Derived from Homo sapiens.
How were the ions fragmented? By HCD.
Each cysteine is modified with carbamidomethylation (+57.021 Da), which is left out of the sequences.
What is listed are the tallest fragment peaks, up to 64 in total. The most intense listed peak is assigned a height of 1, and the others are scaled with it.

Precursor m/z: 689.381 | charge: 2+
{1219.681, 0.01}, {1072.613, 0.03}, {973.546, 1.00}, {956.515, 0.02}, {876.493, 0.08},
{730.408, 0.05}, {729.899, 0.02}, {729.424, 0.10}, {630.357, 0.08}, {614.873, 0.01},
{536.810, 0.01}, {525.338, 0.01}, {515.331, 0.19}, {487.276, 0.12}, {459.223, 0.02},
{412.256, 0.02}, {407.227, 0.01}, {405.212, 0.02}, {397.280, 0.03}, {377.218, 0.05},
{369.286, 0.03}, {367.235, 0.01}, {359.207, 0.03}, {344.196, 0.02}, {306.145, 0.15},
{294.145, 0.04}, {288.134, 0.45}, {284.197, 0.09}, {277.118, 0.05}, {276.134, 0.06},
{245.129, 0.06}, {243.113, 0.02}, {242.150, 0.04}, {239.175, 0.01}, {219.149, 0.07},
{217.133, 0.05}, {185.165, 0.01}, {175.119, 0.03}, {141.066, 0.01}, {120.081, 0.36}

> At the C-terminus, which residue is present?
That is arginine (R).

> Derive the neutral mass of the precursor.
Computed: 1376.747 Da. Method: (m/z − 1.00728) × 2.

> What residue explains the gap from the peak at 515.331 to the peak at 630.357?
The step is 115.026; aspartate (D) has residue mass 115.027 and matches it.

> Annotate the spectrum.
imm(F)	120.08
b2-H2O	141.07
y1	175.12
PF-CO internal	217.13
PF internal	245.13
GIL internal	284.20
b3-H2O	288.13
b3	306.15
FVP internal	344.20
a4	377.22
b4	405.21
PFVD internal	459.22
y9(2+)	487.28
y5	515.33
y10(2+)	536.81
y6	630.36
y7	729.42
y8	876.49
y9-NH3	956.52
y9	973.55
y10	1072.61
y11	1219.68

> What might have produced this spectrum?
GTFVPFVDGGILR (99%)

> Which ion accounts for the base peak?
m/z 973.546 represents y9, namely the last 9 residues (PFVDGGILR), charge 1+.